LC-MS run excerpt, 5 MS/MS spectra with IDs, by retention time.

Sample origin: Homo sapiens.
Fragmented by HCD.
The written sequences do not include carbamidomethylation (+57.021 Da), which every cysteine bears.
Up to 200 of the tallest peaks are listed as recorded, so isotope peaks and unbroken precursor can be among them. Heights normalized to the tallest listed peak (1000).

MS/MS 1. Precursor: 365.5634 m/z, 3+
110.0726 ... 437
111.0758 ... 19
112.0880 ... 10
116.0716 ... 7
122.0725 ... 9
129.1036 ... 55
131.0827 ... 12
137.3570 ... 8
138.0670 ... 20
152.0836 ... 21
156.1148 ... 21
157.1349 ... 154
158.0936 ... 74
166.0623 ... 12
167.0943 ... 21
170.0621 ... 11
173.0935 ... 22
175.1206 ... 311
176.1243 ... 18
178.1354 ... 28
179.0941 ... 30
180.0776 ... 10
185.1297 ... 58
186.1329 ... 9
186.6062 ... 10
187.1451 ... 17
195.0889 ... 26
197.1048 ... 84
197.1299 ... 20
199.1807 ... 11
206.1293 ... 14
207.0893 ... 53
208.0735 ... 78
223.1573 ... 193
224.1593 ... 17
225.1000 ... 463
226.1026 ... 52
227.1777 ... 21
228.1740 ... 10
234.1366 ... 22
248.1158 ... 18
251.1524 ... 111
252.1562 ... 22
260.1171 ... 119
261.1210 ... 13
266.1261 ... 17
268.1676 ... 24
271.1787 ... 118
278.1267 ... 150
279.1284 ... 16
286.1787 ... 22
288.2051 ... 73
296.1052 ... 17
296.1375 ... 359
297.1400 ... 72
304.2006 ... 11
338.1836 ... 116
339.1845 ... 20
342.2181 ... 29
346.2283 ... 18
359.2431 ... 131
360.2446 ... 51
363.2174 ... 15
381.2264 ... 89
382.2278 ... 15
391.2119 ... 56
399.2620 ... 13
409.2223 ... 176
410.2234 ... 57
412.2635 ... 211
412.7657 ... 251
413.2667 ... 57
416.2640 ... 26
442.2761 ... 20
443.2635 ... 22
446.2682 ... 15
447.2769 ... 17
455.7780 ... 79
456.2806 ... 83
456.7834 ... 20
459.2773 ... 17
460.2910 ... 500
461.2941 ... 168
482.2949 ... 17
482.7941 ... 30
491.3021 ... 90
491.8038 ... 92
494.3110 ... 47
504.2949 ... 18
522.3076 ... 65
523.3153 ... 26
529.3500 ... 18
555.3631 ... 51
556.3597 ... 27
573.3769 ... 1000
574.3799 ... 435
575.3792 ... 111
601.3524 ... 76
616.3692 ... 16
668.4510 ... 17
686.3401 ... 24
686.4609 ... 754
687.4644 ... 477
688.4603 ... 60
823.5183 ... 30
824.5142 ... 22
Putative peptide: LASHILTALR 99%
Source protein: DNA fragmentation factor subunit alpha (DFFA, O00273)
Measured neutral mass: 1093.668 Da
Fragment assignments:
ion	m/z
y5	573.3769
y6	686.4609
y4	460.2910
y6+i	687.4644
int(SH)	225.1000
imm H	110.0726
y5+i	574.3799
int(ASH)	296.1375
y1	175.1206
y7²⁺	412.2635
int(HI-CO)	223.1573
b4	409.2223
y4+i	461.2941
a2	157.1349
int(ASH-H2O)	278.1267
y3	359.2431
y2-NH3	271.1787
int(SHI)	338.1836
int(HI)	251.1524
y5+2i	575.3792
y9²⁺+i	491.8038
y9²⁺	491.3021
a4	381.2264
int(SH-CO)	197.1048
y8²⁺+i	456.2806
y8²⁺	455.7780
y1-NH3	158.0936
y2	288.2051
int(ASH)+i	297.1400
b5	522.3076
b2	185.1297
b4+i	410.2234
b4-H2O	391.2119
int(SH-H2O)	207.0893
int(SH)+i	226.1026
y5-H2O	555.3631
y3+i	360.2446
a5	494.3110
y7	823.5183
y3-NH3	342.2181
b5+i	523.3153
int(LTA-H2O)	268.1676
int(TA)	173.0935
y4-NH3	443.2635
y7+i	824.5142
int(HI)+i	252.1562
int(LTA)	286.1787
int(IL)	227.1777
y4-H2O	442.2761
int(SHI)+i	339.1845
y8²⁺+2i	456.7834
imm H+i	111.0758
y1+i	176.1243
b5-H2O	504.2949
y9-H2O²⁺	482.2949
y6-H2O	668.4510
int(HI-CO)+i	224.1593
int(ASH-H2O)+i	279.1284
a4+i	382.2278
int(ILTA)	399.2620
int(IL-CO)	199.1807
imm R-NH3	112.0880
b2+i	186.1329

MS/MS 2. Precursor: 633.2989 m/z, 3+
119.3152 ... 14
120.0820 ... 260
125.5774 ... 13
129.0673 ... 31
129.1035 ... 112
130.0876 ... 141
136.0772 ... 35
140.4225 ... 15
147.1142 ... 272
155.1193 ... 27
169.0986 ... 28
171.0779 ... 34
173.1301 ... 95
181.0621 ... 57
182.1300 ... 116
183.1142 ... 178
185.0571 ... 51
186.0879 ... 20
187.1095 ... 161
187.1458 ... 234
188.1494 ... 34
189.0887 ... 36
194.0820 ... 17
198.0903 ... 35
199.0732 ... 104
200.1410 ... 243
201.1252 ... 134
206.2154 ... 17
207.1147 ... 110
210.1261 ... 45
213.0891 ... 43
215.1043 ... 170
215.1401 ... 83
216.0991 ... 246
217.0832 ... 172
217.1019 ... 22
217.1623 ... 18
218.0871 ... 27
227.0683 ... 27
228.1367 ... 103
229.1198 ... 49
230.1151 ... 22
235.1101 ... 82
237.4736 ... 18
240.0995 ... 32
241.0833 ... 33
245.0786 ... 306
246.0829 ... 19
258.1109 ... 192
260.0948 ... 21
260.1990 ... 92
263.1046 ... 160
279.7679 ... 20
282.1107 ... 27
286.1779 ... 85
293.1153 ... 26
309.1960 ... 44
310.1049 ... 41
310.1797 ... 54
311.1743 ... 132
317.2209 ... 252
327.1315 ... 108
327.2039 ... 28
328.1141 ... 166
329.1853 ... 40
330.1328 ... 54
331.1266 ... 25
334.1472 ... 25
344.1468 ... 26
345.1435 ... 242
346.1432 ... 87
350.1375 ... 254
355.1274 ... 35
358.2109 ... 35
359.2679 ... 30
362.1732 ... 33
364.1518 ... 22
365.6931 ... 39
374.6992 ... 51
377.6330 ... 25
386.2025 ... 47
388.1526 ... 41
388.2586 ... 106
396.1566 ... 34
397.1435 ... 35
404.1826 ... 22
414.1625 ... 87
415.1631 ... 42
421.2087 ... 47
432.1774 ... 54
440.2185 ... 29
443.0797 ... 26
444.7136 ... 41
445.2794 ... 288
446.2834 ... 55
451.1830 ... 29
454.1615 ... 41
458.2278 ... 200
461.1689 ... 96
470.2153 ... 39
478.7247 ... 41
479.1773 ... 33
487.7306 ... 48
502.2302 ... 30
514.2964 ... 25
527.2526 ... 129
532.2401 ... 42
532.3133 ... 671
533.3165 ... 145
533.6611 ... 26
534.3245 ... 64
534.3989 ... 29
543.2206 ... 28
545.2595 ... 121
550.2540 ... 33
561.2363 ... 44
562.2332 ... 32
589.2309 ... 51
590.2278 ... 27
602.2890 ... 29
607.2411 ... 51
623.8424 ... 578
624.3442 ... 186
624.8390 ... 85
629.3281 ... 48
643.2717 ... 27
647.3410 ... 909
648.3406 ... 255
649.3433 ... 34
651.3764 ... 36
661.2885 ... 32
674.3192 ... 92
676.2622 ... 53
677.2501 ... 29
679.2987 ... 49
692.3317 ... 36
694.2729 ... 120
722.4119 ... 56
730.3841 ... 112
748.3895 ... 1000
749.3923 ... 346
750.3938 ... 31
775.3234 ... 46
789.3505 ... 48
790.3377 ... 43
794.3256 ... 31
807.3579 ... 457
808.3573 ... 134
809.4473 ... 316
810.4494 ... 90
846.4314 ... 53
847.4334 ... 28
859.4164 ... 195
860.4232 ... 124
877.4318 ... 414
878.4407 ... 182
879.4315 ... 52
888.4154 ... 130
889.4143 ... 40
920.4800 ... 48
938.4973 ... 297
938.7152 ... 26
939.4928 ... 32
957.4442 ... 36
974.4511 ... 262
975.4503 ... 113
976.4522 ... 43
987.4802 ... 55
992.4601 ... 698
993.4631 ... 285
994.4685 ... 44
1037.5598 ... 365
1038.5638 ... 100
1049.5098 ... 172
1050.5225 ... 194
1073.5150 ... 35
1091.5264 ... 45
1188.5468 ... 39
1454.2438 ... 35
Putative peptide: ISQESFDVDETDSGAGLK 99%
Source protein: DNA fragmentation factor subunit alpha (DFFA, O00273)
Measured neutral mass: 1896.875 Da
Fragment assignments:
ion	m/z
y8	748.3895
y7	647.3410
y10	992.4601
y6	532.3133
b7	807.3579
y9	877.4318
y8+i	749.3923
int(DE)	245.0786
y5	445.2794
y10+i	993.4631
y1	147.1142
y10-H2O	974.4511
imm F	120.0820
y7+i	648.3406
int(SFD)	350.1375
y3	317.2209
int(SQ)	216.0991
int(SQE)	345.1435
b4	458.2278
y9-H2O	859.4164
int(QE)	258.1109
y9+i	878.4407
b2-H2O	183.1142
int(ES)	217.0832
int(DV)	215.1043
int(DV-CO)	187.1095
int(FD)	263.1046
y6+i	533.3165
y1-NH3	130.0876
b2	201.1252
b7+i	808.3573
b3-H2O	311.1743
b8-H2O	888.4154
b5-H2O	527.2526
y9-H2O+i	860.4232
b5	545.2595
y10-H2O+i	975.4503
y1-H2O	129.1035
y8-H2O	730.3841
int(SF-CO)	207.1147
int(SQE-H2O)	327.1315
y4	388.2586
int(ES-H2O)	199.0732
a2	173.1301
y2	260.1990
b6-H2O	674.3192
int(ESF-H2O)	346.1432
int(SF)	235.1101
y6+2i	534.3245
y5+i	446.2834
int(SQES)	432.1774
int(DVD)	330.1328
y8²⁺	374.6992
b7-H2O	789.3505
y10-H2O²⁺	487.7306
y7-H2O	629.3281
y11	1091.5264
y10+2i	994.4685
b7-NH3	790.3377
y10-H2O+2i	976.4522
b8-H2O+i	889.4143
b3	329.1853
y12-H2O	1188.5468
y8-H2O²⁺	365.6931
int(ES-CO)	189.0887
b6	692.3317
int(SQ-H2O)	198.0903
y11-H2O	1073.5150
y7+2i	649.3433
int(FDV)	362.1732
int(ESFD)	479.1773
int(QE-H2O)	240.0995
y8+2i	750.3938
int(GA)	129.0673
b4-H2O	440.2185
int(ES)+i	218.0871
int(DE-H2O)	227.0683
int(VDE)	344.1468
int(DSGA)	331.1266
int(SQ)+i	217.1019
int(QE-CO)	230.1151
int(ESF)	364.1518
int(GAG)	186.0879
int(DE)+i	246.0829

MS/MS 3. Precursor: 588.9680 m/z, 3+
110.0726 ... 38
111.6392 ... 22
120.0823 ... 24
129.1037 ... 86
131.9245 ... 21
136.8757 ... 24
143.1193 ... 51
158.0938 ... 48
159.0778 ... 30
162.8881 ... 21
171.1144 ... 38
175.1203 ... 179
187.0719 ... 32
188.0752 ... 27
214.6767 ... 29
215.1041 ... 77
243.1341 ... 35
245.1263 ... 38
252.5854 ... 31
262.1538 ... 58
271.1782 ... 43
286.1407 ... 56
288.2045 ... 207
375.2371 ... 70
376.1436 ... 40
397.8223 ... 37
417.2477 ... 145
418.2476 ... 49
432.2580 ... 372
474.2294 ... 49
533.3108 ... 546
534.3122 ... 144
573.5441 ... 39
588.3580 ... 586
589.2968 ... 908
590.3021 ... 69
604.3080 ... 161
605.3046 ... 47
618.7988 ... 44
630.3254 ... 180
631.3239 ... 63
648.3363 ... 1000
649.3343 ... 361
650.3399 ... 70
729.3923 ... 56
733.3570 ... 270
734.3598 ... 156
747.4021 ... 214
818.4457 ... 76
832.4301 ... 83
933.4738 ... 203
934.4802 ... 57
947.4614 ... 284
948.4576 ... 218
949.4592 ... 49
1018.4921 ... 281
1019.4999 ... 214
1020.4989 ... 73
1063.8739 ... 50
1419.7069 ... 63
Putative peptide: KAAFGEEVDAVDTGISR 99%
Source protein: DNA fragmentation factor subunit alpha (DFFA, O00273)
Measured neutral mass: 1763.882 Da
Fragment assignments:
ion	m/z
y6	648.3363
y5	533.3108
y4	432.2580
y6+i	649.3343
b9	947.4614
b10	1018.4921
b7	733.3570
b9+i	948.4576
b10+i	1019.4999
y7	747.4021
y9	933.4738
y6-H2O	630.3254
y1	175.1203
b6	604.3080
b7+i	734.3598
y5+i	534.3122
b8	832.4301
int(VD)	215.1041
y8	818.4457
b10+2i	1020.4989
y3	375.2371
y6+2i	650.3399
y6-H2O+i	631.3239
y2	262.1538
y9+i	934.4802
y7-H2O	729.3923
int(VDA)	286.1407
int(AV-CO)	143.1193
b9²⁺	474.2294
b9+2i	949.4592
y1-NH3	158.0938
b3	271.1782
int(AV)	171.1144
y2-NH3	245.1263
int(GE)	187.0719
int(TG)	159.0778
imm F	120.0823

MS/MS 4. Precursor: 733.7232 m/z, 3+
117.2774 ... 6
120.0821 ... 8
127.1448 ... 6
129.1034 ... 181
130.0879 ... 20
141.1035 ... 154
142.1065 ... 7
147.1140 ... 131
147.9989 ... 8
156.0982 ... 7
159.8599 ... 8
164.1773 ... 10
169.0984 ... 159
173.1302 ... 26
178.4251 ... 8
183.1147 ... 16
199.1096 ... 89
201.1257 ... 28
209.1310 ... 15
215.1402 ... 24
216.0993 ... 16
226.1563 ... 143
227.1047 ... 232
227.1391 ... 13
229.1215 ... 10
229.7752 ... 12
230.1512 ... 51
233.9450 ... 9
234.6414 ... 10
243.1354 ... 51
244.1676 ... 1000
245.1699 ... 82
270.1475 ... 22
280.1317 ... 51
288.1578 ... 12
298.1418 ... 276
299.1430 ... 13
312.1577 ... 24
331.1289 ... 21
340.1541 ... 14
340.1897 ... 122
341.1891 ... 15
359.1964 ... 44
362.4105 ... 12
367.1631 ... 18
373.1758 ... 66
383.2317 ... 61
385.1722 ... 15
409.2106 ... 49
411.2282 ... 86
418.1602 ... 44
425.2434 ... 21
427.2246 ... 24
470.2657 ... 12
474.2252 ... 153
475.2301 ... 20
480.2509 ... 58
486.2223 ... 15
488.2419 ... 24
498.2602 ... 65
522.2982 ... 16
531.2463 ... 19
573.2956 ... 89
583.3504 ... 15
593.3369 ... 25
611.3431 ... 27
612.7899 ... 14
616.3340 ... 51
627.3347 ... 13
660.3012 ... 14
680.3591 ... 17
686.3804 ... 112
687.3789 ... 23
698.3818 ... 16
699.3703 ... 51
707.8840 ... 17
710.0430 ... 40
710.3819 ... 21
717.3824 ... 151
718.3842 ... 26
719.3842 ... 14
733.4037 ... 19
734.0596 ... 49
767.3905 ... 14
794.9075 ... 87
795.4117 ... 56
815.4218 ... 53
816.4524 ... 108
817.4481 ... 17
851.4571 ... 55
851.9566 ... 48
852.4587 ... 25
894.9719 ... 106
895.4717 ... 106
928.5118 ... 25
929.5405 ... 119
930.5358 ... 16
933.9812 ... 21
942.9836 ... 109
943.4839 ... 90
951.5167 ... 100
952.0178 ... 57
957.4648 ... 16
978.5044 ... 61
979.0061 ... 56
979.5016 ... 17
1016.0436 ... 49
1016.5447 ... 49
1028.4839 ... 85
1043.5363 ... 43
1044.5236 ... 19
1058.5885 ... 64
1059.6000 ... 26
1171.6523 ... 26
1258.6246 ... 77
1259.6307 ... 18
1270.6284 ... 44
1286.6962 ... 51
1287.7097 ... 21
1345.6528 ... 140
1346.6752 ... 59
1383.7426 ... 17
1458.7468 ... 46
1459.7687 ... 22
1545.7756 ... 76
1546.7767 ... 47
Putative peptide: APELSLSSQDLELVTKEDPK 99%
Source protein: DNA fragmentation factor subunit alpha (DFFA, O00273)
Measured neutral mass: 2198.148 Da
Fragment assignments:
ion	m/z
y2	244.1676
b3	298.1418
int(PE)	227.1047
y1-H2O	129.1034
b2	169.0984
a2	141.1035
int(TKED)	474.2252
y6	717.3824
y2-H2O	226.1563
y1	147.1140
int(PEL)	340.1897
y8	929.5405
y7	816.4524
y16²⁺+i	895.4717
y16²⁺	894.9719
y17²⁺	951.5167
int(PE-CO)	199.1096
y14²⁺	794.9075
b4	411.2282
y2+i	245.1699
int(KED)	373.1758
b5	498.2602
y9	1058.5885
a4	383.2317
b18²⁺	978.5044
b5-H2O	480.2509
y17²⁺+i	952.0178
y14²⁺+i	795.4117
b18²⁺+i	979.0061
y15²⁺	851.4571
int(TK)	230.1512
int(EL)	243.1354
y6-H2O	699.3703
y5	616.3340
y11	1286.6962
b3-H2O	280.1317
y18²⁺	1016.0436
y18²⁺+i	1016.5447
y15²⁺+i	851.9566
b12	1270.6284
y3	359.1964
int(SSQD)	418.1602
y19³⁺	710.0430
int(LS)	201.1257
b6	611.3431
y6+i	718.3842
int(LS-CO)	173.1302
y9+i	1059.6000
y15²⁺+2i	852.4587
b6-H2O	593.3369
int(EL-CO)	215.1402
y4	488.2419
int(PELS)	427.2246
a3	270.1475
y19³⁺+i	710.3819
y11+i	1287.7097
int(SQD)	331.1289
int(TKED)+i	475.2301
y1-NH3	130.0879
y12²⁺	707.8840
b7-H2O	680.3591
b18²⁺+2i	979.5016
int(LS-H2O)	183.1147
y8+i	930.5358
b7	698.3818
int(SQ)	216.0993
a6	583.3504
int(QDLE)	486.2223
y6+2i	719.3842
y2-NH3	227.1391
b3+i	299.1430
a5	470.2657
int(SLS)	288.1578
int(DL)	229.1215
a2+i	142.1065

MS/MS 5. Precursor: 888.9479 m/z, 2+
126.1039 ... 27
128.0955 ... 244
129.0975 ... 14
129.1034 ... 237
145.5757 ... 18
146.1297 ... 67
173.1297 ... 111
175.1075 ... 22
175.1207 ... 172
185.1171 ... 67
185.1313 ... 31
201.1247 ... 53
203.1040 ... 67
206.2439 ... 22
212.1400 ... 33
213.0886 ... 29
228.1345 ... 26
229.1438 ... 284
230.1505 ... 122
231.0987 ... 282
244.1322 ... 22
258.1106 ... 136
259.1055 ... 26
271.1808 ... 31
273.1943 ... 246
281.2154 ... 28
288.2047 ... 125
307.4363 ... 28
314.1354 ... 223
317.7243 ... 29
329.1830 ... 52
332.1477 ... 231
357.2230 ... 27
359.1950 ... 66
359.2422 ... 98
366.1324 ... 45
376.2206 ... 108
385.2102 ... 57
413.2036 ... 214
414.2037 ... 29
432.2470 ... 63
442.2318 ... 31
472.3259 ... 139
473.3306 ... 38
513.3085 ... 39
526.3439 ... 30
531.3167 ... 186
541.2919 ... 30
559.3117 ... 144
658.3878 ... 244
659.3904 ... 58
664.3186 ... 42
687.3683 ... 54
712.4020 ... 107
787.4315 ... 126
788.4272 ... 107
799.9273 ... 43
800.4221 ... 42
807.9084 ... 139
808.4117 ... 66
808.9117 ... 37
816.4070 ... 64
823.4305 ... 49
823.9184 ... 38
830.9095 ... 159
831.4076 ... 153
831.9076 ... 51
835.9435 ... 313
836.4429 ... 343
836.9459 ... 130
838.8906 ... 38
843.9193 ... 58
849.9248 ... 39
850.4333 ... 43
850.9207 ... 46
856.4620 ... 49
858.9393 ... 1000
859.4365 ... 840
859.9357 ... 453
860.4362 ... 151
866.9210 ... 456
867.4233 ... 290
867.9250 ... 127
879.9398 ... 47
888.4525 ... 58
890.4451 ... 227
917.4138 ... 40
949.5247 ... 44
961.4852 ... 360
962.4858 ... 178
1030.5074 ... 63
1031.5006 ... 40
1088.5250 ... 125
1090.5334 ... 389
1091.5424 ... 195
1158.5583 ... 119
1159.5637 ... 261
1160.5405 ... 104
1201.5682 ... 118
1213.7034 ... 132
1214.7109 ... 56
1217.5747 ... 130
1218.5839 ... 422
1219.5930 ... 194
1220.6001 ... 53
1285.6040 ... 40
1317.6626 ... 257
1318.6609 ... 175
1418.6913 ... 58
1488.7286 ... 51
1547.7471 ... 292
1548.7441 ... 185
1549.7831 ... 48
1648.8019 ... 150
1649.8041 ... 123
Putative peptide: KTETVQEACERELAL 95%
Source protein: DNA fragmentation factor subunit alpha (DFFA, O00273)
Measured neutral mass: 1775.881 Da
Fragment assignments:
ion	m/z
y10	1218.5839
y9	1090.5334
y8	961.4852
y13	1547.7471
y11	1317.6626
int(TET)	332.1477
int(TET-H2O)	314.1354
y9+i	1091.5424
y10+i	1219.5930
a5	531.3167
y13+i	1548.7441
y8+i	962.4858
y11+i	1318.6609
y14	1648.8019
b5	559.3117
y14+i	1649.8041
b2	230.1505
y10-NH3	1201.5682
y6-H2O	712.4020
b3	359.1950
b7	816.4070
y12	1418.6913
b6	687.3683
y10+2i	1220.6001
int(TVQ)	329.1830
precursor-H2O²⁺	879.9398
b2-H2O	212.1400
y2-H2O	185.1313
b4-H2O	442.2318
b5-H2O	541.2919